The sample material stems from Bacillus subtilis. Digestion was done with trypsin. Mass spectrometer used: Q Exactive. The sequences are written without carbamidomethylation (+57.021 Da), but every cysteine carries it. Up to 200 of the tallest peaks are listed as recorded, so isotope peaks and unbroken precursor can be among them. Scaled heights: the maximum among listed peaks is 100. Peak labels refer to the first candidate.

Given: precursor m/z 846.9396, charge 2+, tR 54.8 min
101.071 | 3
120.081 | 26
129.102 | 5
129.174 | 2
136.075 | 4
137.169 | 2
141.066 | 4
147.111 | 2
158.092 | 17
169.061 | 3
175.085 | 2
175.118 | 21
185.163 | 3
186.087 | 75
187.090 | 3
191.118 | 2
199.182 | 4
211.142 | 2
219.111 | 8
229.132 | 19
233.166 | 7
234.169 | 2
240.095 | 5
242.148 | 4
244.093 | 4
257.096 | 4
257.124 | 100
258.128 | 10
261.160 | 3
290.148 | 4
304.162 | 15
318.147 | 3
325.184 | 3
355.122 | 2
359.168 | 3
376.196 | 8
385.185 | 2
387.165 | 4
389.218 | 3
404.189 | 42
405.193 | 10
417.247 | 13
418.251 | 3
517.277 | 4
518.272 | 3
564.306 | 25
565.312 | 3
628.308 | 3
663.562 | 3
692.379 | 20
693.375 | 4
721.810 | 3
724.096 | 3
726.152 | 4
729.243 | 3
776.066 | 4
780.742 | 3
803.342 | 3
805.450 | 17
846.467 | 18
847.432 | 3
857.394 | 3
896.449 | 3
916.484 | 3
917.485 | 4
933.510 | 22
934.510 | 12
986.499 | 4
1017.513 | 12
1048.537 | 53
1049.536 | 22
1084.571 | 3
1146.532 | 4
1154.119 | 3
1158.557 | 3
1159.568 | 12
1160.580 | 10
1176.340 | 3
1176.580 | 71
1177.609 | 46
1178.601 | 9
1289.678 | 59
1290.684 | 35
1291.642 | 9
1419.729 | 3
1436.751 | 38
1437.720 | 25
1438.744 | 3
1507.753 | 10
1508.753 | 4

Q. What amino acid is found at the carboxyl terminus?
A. Arginine [R].

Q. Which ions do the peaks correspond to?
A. y1 (175.118); y2 (304.162); y3 (417.247); y4 (564.306); y5 (692.379); y6 (805.450); y7 (933.510); y8 (1048.537); y9 (1176.580); y10 (1289.678); y11 (1436.751); b2 (186.087); b3 (257.124); b4 (404.189); b5 (517.277); y7-NH3 (916.484); y9-NH3 (1159.568); y11-NH3 (1419.729); b2-NH3 (169.061); b3-NH3 (240.095); b4-NH3 (387.165); b6-NH3 (628.308); a2 (158.092); a3 (229.132); a4 (376.196); int. AF-CO (191.118); int. AF (219.111); int. IQ (242.148); int. QD (244.093); int. FI (261.160); int. AAF (290.148); int. FIQ (389.218); Q immonium (101.071); F immonium (120.081); b2 isotope (187.090); b3 isotope (258.128); b4 isotope (405.193); y3 isotope (418.251); y4 isotope (565.312); y7 isotope (934.510); y8 isotope (1049.536); y9-NH3 isotope (1160.580); y10 isotope (1290.684)

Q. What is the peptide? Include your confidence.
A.
- NAAFIQDQLQFLER, probability 99%

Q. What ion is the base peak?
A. The ion observed at m/z 257.124 is b3. It represents the first 3 residues (NAA), charge 1+.

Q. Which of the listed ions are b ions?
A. b2, b3, b4 and b5.

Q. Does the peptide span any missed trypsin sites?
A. No site was missed.